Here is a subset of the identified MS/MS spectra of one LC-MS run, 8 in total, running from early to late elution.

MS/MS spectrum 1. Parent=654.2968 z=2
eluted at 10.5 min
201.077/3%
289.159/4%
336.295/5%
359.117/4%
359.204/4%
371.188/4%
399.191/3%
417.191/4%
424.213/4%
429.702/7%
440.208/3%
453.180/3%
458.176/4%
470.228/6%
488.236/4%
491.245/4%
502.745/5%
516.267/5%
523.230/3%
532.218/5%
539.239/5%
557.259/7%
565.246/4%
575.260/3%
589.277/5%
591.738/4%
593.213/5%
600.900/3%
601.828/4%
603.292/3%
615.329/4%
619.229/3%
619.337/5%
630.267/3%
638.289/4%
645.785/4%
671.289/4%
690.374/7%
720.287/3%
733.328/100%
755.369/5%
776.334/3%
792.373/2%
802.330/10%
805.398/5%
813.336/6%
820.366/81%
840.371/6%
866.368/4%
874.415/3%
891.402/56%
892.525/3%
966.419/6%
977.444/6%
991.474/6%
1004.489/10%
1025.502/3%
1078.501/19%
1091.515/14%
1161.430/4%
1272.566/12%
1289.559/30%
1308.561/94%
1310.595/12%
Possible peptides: {"ESSLASPTSGDEK": "very likely, 90%"}
Calculated mass: 1306.5889 Da; Cleavages seen: 5 of 12; Protein match: Phosphatidic acid phosphatase type 2/haloperoxidase domain-containing protein (PDIGIT_LOCUS947, A0A9W4U2D5); Organism: Periconia digitata
What each peak is: 399.191: b4-H2O, 417.191: b4, 470.228: b5-H2O, 488.236: b5, 502.745: y10^2, 557.259: b6-H2O, 575.260: b6, 645.785: p-NH3^2, 733.328: y7, 755.369: b8-H2O, 820.366: y8, 891.402: y9, 1004.489: y10, 1091.515: y11

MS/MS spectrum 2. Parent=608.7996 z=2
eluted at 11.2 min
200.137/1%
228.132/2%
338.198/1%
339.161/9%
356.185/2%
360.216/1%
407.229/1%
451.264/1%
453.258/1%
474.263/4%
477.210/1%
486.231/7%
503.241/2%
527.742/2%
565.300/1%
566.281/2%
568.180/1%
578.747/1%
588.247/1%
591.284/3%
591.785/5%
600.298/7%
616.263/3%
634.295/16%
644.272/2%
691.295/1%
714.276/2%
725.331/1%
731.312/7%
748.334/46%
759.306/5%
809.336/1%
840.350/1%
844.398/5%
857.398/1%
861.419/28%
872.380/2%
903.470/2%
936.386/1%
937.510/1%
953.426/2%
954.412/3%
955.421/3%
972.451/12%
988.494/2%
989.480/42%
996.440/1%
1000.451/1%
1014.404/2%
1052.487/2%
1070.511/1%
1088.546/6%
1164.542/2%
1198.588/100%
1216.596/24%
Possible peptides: {"QVQLNC(cam)NGGVK": "near certain, 99%"}
Calculated mass: 1215.6030 Da; Cleavages seen: 8 of 10; Protein match: Tail specific protease domain-containing protein (PDIGIT_LOCUS6652, A0A9W4XIW2); Organism: Periconia digitata
What each peak is: 200.137: a2, 228.132: b2, 339.161: b3-NH3, 356.185: b3, 360.216: y4, 451.264: b4-H2O, 474.263: y5, 565.300: b5-H2O, 566.281: b5-NH3, 600.298: p-NH3^2, 634.295: y6, 725.331: b6-H2O, 731.312: y7-NH3, 748.334: y7, 840.350: b7-NH3, 844.398: y8-NH3, 857.398: b7, 861.419: y8, 953.426: b9-H2O, 954.412: b9-NH3, 955.421: b9-NH3 isotope, 972.451: y9-NH3, 989.480: y9, 1052.487: b10-H2O, 1070.511: b10, 1088.546: y10, 1216.596: p

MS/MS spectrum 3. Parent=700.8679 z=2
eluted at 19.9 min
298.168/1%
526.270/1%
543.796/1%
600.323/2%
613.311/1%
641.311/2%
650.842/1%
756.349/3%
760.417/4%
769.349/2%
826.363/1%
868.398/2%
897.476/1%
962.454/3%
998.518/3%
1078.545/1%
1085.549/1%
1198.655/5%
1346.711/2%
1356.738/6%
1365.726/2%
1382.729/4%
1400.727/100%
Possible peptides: {"TTLSTHDISNALK": "very likely, 90%"}
Calculated mass: 1399.7307 Da; Cleavages seen: 6 of 12; Protein match: TBP-associated factor 6 (PDIGIT_LOCUS2614, A0A9W4U5V9); Organism: Periconia digitata
What each peak is: 756.349: b7, 760.417: y7, 897.476: y8, 998.518: y9, 1085.549: y10, 1198.655: y11, 1400.727: p

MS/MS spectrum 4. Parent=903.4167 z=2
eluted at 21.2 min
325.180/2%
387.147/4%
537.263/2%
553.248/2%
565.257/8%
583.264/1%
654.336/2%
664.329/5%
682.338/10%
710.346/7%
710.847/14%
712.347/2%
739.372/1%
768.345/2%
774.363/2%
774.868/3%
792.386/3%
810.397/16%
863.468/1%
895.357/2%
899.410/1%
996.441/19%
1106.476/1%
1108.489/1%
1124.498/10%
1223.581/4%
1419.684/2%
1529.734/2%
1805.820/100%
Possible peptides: {"EEQPVVQPMSQDYGAK": "very likely, 90%"}
Calculated mass: 1804.8302 Da; Cleavages seen: 6 of 15; Protein match: 40S ribosomal protein S3 (PDIGIT_LOCUS6129, A0A9W4XIP6); Organism: Periconia digitata
What each peak is: 387.147: b3, 565.257: b5-H2O, 583.264: b5, 664.329: b6-H2O, 682.338: b6, 710.346: y13^2, 768.345: y7, 774.363: y14^2, 774.868: y14^2 isotope, 792.386: b7-H2O, 810.397: b7, 996.441: y9, 1106.476: y10-H2O, 1108.489: b10-NH3, 1124.498: y10, 1223.581: y11, 1419.684: y13, 1529.734: y14-H2O, 1805.820: p

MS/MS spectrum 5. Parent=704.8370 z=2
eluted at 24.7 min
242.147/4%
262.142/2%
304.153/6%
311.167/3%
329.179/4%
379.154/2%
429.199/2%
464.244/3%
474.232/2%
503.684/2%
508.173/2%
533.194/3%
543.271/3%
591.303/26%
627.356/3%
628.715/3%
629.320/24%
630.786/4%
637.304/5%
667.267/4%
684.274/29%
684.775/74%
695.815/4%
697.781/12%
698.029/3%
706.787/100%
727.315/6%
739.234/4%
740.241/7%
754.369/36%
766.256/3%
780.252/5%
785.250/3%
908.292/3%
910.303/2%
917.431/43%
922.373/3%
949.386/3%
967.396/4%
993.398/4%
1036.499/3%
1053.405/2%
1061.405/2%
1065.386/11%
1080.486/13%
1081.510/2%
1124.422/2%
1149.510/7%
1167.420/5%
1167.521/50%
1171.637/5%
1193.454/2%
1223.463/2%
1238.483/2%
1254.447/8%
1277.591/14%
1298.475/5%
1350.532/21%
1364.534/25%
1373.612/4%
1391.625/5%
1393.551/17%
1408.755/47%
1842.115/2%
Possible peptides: {"LQSYYYSLESR": "near certain, 99%"}
Calculated mass: 1407.6670 Da; Cleavages seen: 5 of 10; Protein match: Methyltransferase domain-containing protein (PDIGIT_LOCUS12549, A0A9W4UNT0); Organism: Periconia digitata
What each peak is: 242.147: b2, 311.167: b3-H2O, 329.179: b3, 474.232: b4-H2O, 591.303: y5, 637.304: b5-H2O, 754.369: y6, 917.431: y7, 1080.486: y8, 1149.510: y9-H2O, 1167.521: y9, 1277.591: y10-H2O

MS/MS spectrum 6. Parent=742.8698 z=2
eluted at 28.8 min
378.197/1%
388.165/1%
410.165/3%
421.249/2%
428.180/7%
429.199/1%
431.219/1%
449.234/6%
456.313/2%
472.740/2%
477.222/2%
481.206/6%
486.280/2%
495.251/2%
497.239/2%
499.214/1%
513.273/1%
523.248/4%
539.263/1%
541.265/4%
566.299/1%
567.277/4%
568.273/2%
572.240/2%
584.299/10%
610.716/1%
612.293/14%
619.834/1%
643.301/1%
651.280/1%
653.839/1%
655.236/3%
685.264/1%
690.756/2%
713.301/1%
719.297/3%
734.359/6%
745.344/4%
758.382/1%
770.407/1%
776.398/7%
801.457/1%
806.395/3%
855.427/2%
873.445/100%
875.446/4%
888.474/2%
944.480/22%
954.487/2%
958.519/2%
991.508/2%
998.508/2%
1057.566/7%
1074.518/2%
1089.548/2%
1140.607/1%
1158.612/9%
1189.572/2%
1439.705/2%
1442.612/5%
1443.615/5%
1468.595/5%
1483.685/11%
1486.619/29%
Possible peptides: {"YYTLAPPTGSVMGK": "very likely, 90%"}
Calculated mass: 1483.7381 Da; Cleavages seen: 6 of 13; Protein match: Uncharacterized protein (PDIGIT_LOCUS3179, A0A9W4XRJ7); Organism: Periconia digitata
What each peak is: 378.197: internal YTL, 410.165: b3-H2O, 428.180: b3, 449.234: internal YTLA, 472.740: y10^2, 523.248: b4-H2O, 541.265: b4, 612.293: b5, 734.359: p-NH3^2, 758.382: y8-H2O, 776.398: y8, 806.395: b7, 855.427: y9-H2O, 873.445: y9, 944.480: y10, 1057.566: y11, 1140.607: y12-H2O, 1158.612: y12

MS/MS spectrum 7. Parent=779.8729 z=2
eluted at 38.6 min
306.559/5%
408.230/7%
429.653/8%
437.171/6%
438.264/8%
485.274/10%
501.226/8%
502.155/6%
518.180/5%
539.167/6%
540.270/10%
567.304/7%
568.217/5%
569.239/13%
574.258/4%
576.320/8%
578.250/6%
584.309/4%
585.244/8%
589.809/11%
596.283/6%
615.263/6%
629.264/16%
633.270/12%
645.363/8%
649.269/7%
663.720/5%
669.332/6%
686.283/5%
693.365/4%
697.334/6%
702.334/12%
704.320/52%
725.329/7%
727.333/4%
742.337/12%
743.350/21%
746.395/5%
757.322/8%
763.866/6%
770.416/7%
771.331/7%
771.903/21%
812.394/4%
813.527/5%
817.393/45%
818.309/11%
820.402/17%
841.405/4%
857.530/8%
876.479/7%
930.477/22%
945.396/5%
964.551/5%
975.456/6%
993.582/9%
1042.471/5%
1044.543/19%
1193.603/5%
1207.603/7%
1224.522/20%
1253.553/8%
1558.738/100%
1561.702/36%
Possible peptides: {"YGFFNILADDEVR": "very likely, 90%"}
Calculated mass: 1557.7464 Da; Cleavages seen: 4 of 12; Protein match: Thioredoxin domain-containing protein (PDIGIT_LOCUS5226, A0A9W4U9N6); Organism: Periconia digitata
What each peak is: 501.226: y4-NH3, 615.263: y5-H2O, 629.264: b5, 633.270: y5, 704.320: y6, 725.329: b6-NH3, 742.337: b6, 817.393: y7, 930.477: y8, 1558.738: p

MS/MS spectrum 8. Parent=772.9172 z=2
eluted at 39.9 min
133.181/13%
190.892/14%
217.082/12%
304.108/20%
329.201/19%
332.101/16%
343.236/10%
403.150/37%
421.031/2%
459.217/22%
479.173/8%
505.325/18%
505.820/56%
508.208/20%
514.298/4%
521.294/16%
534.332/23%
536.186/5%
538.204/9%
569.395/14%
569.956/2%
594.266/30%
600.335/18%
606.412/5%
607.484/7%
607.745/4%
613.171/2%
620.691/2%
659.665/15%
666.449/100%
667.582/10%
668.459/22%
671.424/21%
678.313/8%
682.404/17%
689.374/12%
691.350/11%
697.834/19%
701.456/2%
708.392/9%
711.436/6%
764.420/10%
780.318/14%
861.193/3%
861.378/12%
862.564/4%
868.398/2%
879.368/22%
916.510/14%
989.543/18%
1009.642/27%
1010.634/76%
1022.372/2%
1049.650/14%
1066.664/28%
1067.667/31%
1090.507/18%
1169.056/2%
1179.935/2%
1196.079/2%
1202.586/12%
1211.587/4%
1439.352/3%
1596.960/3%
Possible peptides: {"DESFGPFVPILPVK": "very likely, 90%"}
Calculated mass: 1543.8286 Da; Cleavages seen: 6 of 13; Protein match: Aldehyde dehydrogenase (PDIGIT_LOCUS15357, A0A9W4XS15); Organism: Periconia digitata
What each peak is: 217.082: a2, 304.108: a3, 343.236: y3, 479.173: b4, 505.325: y9^2, 569.395: y5, 666.449: y6, 764.420: p-NH3^2, 780.318: b7, 861.378: b8-H2O, 1009.642: y9, 1049.650: y10-NH3, 1066.664: y10, 1067.667: y10 isotope, 1202.586: b11

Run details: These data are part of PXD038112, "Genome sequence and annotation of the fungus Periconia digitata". The sample under study is from Periconia digitata. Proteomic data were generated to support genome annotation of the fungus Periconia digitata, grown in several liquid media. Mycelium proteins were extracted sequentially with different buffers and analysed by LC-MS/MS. The sample: strain: Y3 (CNCM I-4278); material: mycelium. The sample was digested using trypsin. The instrument in this experiment was timsTOF Pro.